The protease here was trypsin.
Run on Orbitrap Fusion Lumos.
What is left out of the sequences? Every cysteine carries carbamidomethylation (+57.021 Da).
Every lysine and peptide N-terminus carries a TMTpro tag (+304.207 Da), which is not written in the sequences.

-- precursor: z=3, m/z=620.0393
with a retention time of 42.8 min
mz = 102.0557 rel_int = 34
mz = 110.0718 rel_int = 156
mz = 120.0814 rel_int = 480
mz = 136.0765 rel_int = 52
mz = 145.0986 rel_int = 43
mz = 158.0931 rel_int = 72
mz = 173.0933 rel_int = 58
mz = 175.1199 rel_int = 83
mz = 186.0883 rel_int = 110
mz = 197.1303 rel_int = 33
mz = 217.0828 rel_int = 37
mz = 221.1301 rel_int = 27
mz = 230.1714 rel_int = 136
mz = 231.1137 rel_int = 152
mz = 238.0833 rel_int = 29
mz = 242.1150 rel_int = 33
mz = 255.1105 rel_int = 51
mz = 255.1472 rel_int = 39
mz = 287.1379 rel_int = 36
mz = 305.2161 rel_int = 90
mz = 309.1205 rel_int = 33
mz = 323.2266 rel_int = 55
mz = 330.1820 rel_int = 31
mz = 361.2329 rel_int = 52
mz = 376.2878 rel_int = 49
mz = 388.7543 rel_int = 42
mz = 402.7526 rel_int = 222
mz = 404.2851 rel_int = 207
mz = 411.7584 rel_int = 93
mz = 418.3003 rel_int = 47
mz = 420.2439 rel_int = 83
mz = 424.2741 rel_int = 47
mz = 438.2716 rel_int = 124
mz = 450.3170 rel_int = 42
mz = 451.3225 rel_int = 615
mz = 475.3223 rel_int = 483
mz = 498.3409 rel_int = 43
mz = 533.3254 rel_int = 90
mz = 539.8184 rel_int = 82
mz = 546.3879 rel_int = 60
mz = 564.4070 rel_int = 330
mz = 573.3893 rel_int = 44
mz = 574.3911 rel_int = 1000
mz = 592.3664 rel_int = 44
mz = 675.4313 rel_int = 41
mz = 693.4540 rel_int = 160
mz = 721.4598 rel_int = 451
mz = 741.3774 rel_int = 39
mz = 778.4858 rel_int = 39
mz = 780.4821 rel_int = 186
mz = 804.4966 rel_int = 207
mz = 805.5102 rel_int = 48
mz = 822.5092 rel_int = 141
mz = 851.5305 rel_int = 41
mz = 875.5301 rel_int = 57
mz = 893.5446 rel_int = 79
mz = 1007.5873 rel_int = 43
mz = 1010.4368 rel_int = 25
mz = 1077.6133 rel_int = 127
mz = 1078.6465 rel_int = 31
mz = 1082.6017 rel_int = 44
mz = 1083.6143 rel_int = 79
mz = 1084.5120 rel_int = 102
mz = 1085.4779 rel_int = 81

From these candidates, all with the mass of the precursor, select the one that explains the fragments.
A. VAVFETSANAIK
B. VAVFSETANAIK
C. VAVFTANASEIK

VAVFTANASEIK (C).

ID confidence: confident
Interpreted peaks: 102.0557 [E immonium], 120.0814 [F immonium], 145.0986 [TA-CO internal], 158.0931 [AN-CO internal], 173.0933 [TA internal], 186.0883 [AN internal], 217.0828 [SE internal], 287.1379 [TAN internal], 305.2161 [tag ion], 376.2878 [a1+], 404.2851 [b1+], 451.3225 [y1+], 475.3223 [b2+], 564.4070 [y2+], 574.3911 [b3+], 693.4540 [y3+], 721.4598 [b4+], 780.4821 [y4+], 804.4966 [b5-H2O+], 822.5092 [b5+], 875.5301 [b6-H2O+], 893.5446 [b6+], 1007.5873 [b7+]